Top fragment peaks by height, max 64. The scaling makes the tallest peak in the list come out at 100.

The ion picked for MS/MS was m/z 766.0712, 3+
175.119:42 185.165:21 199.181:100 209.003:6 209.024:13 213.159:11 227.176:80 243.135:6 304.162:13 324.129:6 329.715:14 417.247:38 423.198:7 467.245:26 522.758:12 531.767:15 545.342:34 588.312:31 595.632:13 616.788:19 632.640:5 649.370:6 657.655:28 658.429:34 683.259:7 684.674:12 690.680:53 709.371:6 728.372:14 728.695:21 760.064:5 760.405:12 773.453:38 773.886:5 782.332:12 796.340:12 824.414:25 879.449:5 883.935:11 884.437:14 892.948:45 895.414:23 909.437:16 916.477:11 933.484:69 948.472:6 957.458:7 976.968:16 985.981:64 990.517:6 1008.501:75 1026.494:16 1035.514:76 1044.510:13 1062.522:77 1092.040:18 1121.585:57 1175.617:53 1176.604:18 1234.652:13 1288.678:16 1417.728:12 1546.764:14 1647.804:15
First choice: LLVGEHTEEILEC[+57.0215]DLKLER
Probability correct: 0.99
Monoisotopic mass: 2295.1780 Da; Precursor error: +6.0 ppm; Matched intensity: 88%; Backbone bonds with an ion: 18 of 18; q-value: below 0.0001; Precursor neutral mass: 2295.192 Da
Fragment annotation: 175.119 y1; 185.165 int LV-28; 199.181 a2; 213.159 int LV; 227.176 b2; 243.135 int EI; 304.162 y2; 324.129 int GEH; 329.715 y5^2; 417.247 y3; 423.198 int VGEH; 467.245 y7^2; 522.758 y8-18^2; 531.767 y8^2; 545.342 y4; 588.312 y9^2; 649.370 b6; 657.655 y16^3; 658.429 y5; 690.680 y17^3; 709.371 y11^2; 728.372 y18^3; 760.064 p-18^3; 760.405 p-18^3+i; 773.453 y6; 773.886 y12^2; 824.414 y13^2; 879.449 b8; 883.935 y14-18^2; 884.437 y14-17^2; 892.948 y14^2; 933.484 y7; 948.472 y15-18^2; 957.458 y15^2; 976.968 y16-18^2; 985.981 y16^2; 1008.501 b9; 1026.494 y17-18^2; 1035.514 y17^2; 1044.510 y8-18; 1062.522 y8; 1092.040 y18^2; 1121.585 b10; 1175.617 y9; 1234.652 b11; 1288.678 y10; 1417.728 y11; 1546.764 y12; 1647.804 y13

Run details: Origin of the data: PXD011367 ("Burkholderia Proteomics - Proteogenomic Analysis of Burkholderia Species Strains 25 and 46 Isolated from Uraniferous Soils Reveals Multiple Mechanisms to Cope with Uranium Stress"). organism=Burkholderia sp. H5.7(2011). Conditions of this sample: strain: SRS-46; genome: SAMN08567954; material: cells; treatment: untreated (no uranium); dose: 0 µM uranium; time: 1 day; medium: 4 M medium with 0.04% yeast extract. Digest: trypsin. Note that the instrument was Q Exactive.